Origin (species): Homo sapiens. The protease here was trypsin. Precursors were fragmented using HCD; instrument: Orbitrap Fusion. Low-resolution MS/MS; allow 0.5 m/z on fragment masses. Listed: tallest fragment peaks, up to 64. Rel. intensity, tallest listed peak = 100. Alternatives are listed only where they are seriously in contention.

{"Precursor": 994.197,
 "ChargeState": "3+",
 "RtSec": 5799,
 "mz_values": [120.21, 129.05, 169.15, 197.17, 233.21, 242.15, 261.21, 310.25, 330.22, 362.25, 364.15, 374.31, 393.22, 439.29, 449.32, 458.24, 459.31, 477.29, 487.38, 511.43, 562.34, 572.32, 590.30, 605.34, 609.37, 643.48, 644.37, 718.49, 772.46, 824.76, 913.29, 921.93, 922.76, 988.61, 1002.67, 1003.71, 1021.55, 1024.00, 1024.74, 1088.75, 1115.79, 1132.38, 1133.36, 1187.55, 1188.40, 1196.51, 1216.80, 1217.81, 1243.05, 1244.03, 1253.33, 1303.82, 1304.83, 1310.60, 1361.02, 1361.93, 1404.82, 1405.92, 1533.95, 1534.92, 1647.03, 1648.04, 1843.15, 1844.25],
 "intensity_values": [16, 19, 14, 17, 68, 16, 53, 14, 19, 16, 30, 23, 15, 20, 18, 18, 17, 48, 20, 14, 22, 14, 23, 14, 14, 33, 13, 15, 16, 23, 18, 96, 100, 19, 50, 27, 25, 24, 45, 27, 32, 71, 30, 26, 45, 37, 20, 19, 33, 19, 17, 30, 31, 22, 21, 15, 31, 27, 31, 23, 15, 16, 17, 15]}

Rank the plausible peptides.
IFTDLQSEGFPVIETSTLTEEGVIKVK
Confidence: high
Close rivals: n/a

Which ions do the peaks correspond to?
374.31 y3; 487.38 y4; 643.48 y6; 772.46 y7; 1002.67 y9; 1115.79 y10; 1216.80 y11; 1303.82 y12; 1404.82 y13; 1533.95 y14; 1647.03 y15; 1843.15 y17; 921.93 y17^2; 1024.00 y19^2; 1088.75 y20^2; 1132.38 y21^2; 1196.51 y22^2; 1310.60 y24^2; 1361.02 y25^2; 261.21 b2; 362.25 b3; 477.29 b4; 590.30 b5; 718.49 b6; 913.29 y17-18^2; 572.32 b5-18; 233.21 a2; 449.32 a4; 562.34 a5; 988.61 p-18^3; 120.21 imm(F); 644.37 y6+i; 1003.71 y9+i; 1217.81 y11+i; 1405.92 y13+i; 1534.92 y14+i; 1648.04 y15+i; 1844.25 y17+i